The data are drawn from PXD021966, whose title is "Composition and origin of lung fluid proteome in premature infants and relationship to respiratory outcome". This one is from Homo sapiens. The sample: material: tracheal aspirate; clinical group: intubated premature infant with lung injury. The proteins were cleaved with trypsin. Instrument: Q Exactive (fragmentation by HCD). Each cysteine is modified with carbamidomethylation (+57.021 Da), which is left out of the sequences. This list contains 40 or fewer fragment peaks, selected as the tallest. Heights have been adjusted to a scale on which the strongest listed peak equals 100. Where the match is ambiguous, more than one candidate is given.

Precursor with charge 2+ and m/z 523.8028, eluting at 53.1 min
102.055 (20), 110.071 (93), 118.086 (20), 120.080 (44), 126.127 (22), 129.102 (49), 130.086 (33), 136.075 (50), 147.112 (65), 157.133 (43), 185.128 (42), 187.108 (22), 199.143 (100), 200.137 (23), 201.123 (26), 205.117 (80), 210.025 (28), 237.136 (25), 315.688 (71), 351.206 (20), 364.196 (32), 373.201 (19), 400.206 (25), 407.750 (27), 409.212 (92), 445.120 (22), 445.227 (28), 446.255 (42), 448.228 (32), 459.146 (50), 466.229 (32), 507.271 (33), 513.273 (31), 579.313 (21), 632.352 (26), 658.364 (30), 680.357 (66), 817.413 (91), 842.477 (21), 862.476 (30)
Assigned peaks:
* 118.086 = y1 +V
* 205.117 = y2 +S
* 862.476 = y8
* 185.128 = b2 +LA
* 632.352 = b6
* 842.477 = b8 +PI
* 187.108 = y2-H2O
* 157.133 = a2
* 448.228 = PVHN internal
* 658.364 = PVHNPI internal
* 110.071 = H immonium
Peptide: LAPVHNPISV
Assignment confidence: leaning
Could also be: none in contention